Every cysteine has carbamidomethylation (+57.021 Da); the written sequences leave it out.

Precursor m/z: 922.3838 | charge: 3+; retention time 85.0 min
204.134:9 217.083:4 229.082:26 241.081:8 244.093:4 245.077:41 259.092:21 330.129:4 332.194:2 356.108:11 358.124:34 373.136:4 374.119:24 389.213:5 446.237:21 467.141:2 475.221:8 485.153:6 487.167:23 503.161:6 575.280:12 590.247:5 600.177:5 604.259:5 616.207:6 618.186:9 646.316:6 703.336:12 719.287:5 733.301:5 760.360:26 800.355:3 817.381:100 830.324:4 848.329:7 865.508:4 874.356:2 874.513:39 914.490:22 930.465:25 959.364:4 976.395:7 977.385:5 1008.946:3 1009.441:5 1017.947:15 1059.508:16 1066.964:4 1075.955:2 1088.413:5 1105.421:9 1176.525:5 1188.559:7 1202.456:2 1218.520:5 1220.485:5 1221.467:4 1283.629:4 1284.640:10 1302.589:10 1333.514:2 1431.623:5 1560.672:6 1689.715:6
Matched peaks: 204.13 -> y2, 332.19 -> y3, 389.21 -> y4, 446.24 -> y5, 575.28 -> y6, 646.32 -> y7, 703.34 -> y8, 760.36 -> y9, 817.38 -> y10, 930.47 -> y11, 1059.51 -> y12, 1188.56 -> y13, 1302.59 -> y14, 1431.62 -> y15, 1560.67 -> y16, 1689.72 -> y17, 1017.95 -> y20^2+, 229.08 -> b2, 358.12 -> b3, 487.17 -> b4, 616.21 -> b5, 800.36 -> y10-NH3, 1008.95 -> y20-H2O^2+, 1009.44 -> y20-NH3^2+, 330.13 -> a3, 217.08 -> internal DE-CO, 241.08 -> internal EE-H2O, 244.09 -> internal EN, 245.08 -> internal DE, 259.09 -> internal EE, 356.11 -> internal DEE-H2O, 373.14 -> internal EEN, 374.12 -> internal DEE, 475.22 -> internal PTFE, 503.16 -> internal DEEE, 604.26 -> internal PTFEE, 733.30 -> internal PTFEEE
Call: [Acetyl]-ADEEEDPTFEEENEEIGGGAEGGQGK
Probability: 99%
Theoretical neutral mass: 2764.1108 Da; Precursor error: +6.8 ppm; Intensity explained: 74%; Bonds covered: 21 of 25; Residues whose order the peaks leave open: A1-D2, P7-F9, G25-K26

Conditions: Species sampled: Homo sapiens. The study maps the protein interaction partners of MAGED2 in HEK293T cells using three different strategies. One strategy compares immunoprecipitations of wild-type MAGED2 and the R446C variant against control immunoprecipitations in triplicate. Sample details: strain: HEK293T; material: cells. Digestion protease: trypsin. MS2 fragmentation method: HCD.